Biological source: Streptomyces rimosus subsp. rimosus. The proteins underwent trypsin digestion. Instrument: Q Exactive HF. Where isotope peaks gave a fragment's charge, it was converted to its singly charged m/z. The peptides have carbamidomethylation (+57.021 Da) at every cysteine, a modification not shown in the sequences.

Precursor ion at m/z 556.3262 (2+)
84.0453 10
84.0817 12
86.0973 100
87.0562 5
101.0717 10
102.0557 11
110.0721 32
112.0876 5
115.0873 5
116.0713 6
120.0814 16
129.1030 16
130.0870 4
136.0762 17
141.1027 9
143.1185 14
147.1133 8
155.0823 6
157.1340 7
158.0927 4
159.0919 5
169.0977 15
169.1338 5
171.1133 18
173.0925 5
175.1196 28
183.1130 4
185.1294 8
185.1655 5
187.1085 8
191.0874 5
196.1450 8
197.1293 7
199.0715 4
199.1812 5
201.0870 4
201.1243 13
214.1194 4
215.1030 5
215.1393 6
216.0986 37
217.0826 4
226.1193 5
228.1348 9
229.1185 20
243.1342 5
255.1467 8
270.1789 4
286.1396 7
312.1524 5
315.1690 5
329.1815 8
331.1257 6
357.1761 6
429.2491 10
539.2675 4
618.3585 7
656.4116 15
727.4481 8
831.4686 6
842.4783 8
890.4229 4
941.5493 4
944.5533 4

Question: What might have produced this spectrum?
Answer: {"VAVDAPALLSR": "99%"}

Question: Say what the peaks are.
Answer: 86.0973 [L/I immonium], 112.0876 [R-NH3 immonium], 143.1185 [a2], 158.0927 [y1-NH3], 171.1133 [b2], 175.1196 [y1], 270.1789 [b3], 286.1396 [internal-AVD], 357.1761 [internal-AVDA], 656.4116 [y6], 727.4481 [y7], 842.4783 [y8], 941.5493 [y9]

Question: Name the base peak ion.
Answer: m/z 86.0973 is labelled L/I immonium, which refers to the immonium ion of leucine or isoleucine.